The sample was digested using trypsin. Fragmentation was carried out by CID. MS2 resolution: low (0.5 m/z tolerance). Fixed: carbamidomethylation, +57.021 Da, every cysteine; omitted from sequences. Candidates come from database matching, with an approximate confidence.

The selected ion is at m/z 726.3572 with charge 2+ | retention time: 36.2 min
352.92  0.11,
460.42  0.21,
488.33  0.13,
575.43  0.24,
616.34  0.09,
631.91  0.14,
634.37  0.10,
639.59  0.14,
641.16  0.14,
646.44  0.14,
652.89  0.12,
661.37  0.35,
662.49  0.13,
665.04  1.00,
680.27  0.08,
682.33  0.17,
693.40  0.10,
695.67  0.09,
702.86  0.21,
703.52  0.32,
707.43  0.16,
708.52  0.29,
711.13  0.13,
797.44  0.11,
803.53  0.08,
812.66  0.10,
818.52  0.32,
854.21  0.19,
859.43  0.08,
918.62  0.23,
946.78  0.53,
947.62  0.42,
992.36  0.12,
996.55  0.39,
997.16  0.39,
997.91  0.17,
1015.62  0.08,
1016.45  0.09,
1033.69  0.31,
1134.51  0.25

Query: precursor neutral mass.
Take the m/z, subtract 1.00728, multiply what remains by 2, and you get 1450.700 Da.

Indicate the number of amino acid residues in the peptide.
Its length is 14 residues.

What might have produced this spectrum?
{"LGFTSQDGADALTR": 0.99}

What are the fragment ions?
460.42 is y4 | 488.33 is b5-H2O | 575.43 is y5 | 616.34 is b6-H2O | 634.37 is b6 | 646.44 is y6 | 703.52 is y7 | 818.52 is y8 | 859.43 is b9-H2O | 946.78 is y9 | 1015.62 is y10-H2O | 1033.69 is y10 | 1134.51 is y11

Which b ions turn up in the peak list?
b6.

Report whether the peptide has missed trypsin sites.
Missed cleavages: none.

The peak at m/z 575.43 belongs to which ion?
m/z 575.43 is identified as y5, representing the last 5 residues (DALTR), charge 1+.